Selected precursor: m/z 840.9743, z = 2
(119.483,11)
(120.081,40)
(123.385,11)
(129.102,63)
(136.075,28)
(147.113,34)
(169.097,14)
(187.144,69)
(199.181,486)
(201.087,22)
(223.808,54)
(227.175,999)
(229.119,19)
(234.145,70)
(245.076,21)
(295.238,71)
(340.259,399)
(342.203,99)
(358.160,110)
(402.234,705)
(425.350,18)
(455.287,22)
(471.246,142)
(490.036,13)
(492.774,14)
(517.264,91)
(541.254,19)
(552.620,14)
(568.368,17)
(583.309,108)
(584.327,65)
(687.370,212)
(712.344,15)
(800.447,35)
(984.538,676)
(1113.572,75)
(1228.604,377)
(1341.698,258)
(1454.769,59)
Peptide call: ILLLDEPSIGLDPASK
Match confidence: secure, 99%
Mods: none; Elemental formula: C76H129N17O25; Bond coverage: 11 of 15; Source protein: ABC efflux transporter, ATP-binding protein, Drug Exporter-1 (DrugE1) Family (NVIE_019700, A0A060HRS3); Residues: 191-206; Protein's organism: Nitrososphaera viennensis; Observed mass: 1679.934 Da; Order not shown by the fragments: P7-S8, G10-L11, P13-A14
Matched peaks:
mz,ion
129.102,y1-H2O
147.113,y1
169.097,internal-PA
199.181,a2
227.175,b2
229.119,internal-LD
234.145,y2
245.076,internal-DE
340.259,b3
342.203,internal-LLD
358.160,internal-LDE
402.234,y4
455.287,internal-LLLD
471.246,internal-LLDE
492.774,y10++
517.264,y5
568.368,b5
583.309,internal-PSIGLD
687.370,y7
800.447,y8
984.538,y10
1113.572,y11
1228.604,y12
1341.698,y13
1454.769,y14

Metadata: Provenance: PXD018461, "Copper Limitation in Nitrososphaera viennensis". The sample material stems from Nitrososphaera viennensis EN76. Sample conditions: strain: EN76; material: cells; treatment: copper limitation (TETA chelator); time: 13 days; extract: TRIzol protein extract. Proteolysis was carried out with trypsin. MS instrument: Q Exactive Plus. Multiply charged fragments may be listed at their singly charged m/z, since the data were charge-deconvoluted.